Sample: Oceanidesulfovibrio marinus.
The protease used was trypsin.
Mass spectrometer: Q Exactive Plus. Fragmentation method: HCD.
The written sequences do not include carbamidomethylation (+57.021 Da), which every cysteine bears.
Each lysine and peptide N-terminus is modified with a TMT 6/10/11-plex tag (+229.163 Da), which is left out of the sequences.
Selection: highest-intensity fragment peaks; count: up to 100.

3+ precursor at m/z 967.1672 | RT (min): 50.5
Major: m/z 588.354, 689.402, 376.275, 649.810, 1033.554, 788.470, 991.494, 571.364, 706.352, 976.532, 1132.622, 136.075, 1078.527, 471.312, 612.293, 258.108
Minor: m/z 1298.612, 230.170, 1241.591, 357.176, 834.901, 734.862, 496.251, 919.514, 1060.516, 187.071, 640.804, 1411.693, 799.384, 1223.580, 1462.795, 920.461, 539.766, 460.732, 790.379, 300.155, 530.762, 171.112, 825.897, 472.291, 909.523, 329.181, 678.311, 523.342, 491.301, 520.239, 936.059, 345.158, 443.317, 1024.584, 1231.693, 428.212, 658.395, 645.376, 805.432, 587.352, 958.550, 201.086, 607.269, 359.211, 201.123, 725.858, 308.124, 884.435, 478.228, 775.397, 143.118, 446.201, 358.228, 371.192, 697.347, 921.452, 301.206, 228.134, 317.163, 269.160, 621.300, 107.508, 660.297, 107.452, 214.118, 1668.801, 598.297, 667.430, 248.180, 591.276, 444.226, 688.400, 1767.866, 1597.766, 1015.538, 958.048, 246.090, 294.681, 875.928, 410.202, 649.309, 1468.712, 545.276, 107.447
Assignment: ELVSM(ox)DASYGLGEAVVGGMVTPDK, high
Modified residues: oxidation on M5
Chemical formula: C120[13C]8H209N27[15N]2O42S2
Matched intensity: 65%
Cleavages seen: 23 of 23
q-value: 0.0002
Protein match: Phosphoenolpyruvate synthase (DQK91_06945, A0A6P1ZK04)
Residues: 329-352
Species: Oceanidesulfovibrio marinus
Stretches of unproven order: none
Assignments: 136.075 -> imm(Y) | 143.118 -> int(GL-CO) | 171.112 -> int(GL) | 187.071 -> int(DA) | 201.086 -> int(EA) | 201.123 -> int(VT) | 214.118 -> int(VGG) | 228.134 -> int(GLG) | 230.170 -> cleaved tag | 246.090 -> int(GGM) | 258.108 -> int(GEA) | 294.681 -> y3^2 | 300.155 -> int(LGE) | 308.124 -> int(SYG) | 345.158 -> int(VGGM) | 357.176 -> int(GLGE) | 359.211 -> b1 | 371.192 -> int(LGEA) | 376.275 -> y1 | 472.291 -> b2 | 491.301 -> y2 | 571.364 -> b3 | 588.354 -> y3 | 658.395 -> b4 | 689.402 -> y4 | 788.470 -> y5 | 805.432 -> b5 | 919.514 -> y6 | 920.461 -> b6 | 976.532 -> y7 | 991.494 -> b7 | 1015.538 -> y8-H2O | 1033.554 -> y8 | 1060.516 -> b8-H2O | 1078.527 -> b8 | 1132.622 -> y9 | 1223.580 -> b9-H2O | 1231.693 -> y10 | 1241.591 -> b9 | 1298.612 -> b10 | 1411.693 -> b11 | 1468.712 -> b12 | 1597.766 -> b13 | 1668.801 -> b14 | 1767.866 -> b15